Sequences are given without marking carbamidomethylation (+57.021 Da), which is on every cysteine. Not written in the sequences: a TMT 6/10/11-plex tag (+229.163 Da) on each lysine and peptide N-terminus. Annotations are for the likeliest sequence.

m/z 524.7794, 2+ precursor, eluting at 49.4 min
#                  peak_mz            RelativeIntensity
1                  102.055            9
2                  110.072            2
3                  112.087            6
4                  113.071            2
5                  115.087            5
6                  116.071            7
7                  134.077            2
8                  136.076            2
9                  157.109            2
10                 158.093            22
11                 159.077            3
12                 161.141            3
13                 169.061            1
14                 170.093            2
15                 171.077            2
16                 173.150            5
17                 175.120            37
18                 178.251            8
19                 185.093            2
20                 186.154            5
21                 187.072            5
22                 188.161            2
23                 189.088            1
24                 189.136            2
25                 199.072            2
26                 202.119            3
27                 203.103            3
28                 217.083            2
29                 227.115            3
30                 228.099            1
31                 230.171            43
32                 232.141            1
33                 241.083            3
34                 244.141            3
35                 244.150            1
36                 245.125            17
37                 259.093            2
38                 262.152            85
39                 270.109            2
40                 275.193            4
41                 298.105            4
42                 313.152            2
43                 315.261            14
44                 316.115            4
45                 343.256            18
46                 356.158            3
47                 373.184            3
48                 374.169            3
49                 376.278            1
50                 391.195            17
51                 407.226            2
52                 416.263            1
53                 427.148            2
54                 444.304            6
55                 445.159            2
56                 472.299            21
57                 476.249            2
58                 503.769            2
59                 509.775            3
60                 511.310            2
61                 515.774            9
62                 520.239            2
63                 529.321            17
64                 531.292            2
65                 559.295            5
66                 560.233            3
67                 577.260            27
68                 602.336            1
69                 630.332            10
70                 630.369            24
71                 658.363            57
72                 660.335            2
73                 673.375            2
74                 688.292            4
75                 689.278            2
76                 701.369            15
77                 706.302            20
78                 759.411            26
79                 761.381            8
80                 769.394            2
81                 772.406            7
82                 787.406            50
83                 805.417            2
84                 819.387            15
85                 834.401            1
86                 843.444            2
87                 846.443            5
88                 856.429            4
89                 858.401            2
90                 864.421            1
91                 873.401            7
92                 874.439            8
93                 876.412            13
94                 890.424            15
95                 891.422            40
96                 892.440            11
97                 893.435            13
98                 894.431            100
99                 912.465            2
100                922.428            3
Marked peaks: y1 (175.120), y3 (391.195), y5 (577.260), y6 (706.302), b1 (343.256), b2 (472.299), b4 (658.363), b5 (759.411), b6 (874.439), y1-H2O (157.109), y1-NH3 (158.093), y3-H2O (373.184), y3-NH3 (374.169), y5-NH3 (560.233), y6-H2O (688.292), y6-NH3 (689.278), b6-H2O (856.429), a1 (315.261), a2 (444.304), a4 (630.369), a6 (846.443), p-H2O++ (515.774), EAD-H2O internal (298.105), EAD internal (316.115), immonium E (102.055), immonium R-NH3 (112.087), cleaved tag (230.171)
ID: IEADTDR, probability 95%
Modifications: only the fixed ones
Precursor mass error: +4.1 ppm
Intensity explained: 41%
Backbone bonds with an ion: 5 of 6
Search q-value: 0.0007

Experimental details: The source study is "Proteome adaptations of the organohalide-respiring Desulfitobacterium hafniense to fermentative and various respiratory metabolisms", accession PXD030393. Sample: Desulfitobacterium hafniense DCB-2. Conditions of this sample: strain: DCB-2; material: cells; extract: OFF-Gel peptide fraction; fraction: 01. Proteins were digested with trypsin. MS instrument: Orbitrap Fusion Lumos | fragmentation: HCD.